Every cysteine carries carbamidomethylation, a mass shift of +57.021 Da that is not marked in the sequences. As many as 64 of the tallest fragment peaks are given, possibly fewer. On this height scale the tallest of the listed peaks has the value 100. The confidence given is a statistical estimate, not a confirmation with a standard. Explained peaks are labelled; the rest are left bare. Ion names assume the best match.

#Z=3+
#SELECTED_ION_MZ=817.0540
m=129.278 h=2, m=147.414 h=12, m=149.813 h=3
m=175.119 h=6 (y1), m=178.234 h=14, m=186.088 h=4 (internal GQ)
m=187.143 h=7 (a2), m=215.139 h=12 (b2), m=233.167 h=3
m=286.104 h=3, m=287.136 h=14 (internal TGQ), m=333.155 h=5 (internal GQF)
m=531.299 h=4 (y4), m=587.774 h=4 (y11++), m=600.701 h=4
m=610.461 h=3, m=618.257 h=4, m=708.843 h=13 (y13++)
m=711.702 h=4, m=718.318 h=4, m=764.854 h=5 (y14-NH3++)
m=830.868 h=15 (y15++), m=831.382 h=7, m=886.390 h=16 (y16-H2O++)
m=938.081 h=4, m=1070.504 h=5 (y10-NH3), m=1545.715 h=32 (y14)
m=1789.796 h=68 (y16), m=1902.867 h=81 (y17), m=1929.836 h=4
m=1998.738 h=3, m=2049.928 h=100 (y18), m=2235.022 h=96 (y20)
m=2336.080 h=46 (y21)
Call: ITGQFIEDEIESGPAESDAERR
Match confidence: 99%
Also possible: none in contention
Modified residues: none; Theoretical neutral mass: 2448.1405 Da; Precursor error: -0.1 ppm; Intensity explained: 88%; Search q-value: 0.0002; Neutral mass: 2448.140 Da; Order not fixed by the main ion series: G3-Q4, I10-E11, S12-D18, A19-R21

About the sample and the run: The study covers Spodoptera frugiperda and Trichoplusia ni. Experimental condition: strain: High Five; material: cells; extract: tryptic peptides, high pH reversed-phase prefractionated; method: MaxQuant Andromeda peak list, HCD FTMS. The proteins underwent trypsin digestion. Fragment m/z values are singly charged equivalents where a charge could be assigned, and as recorded otherwise.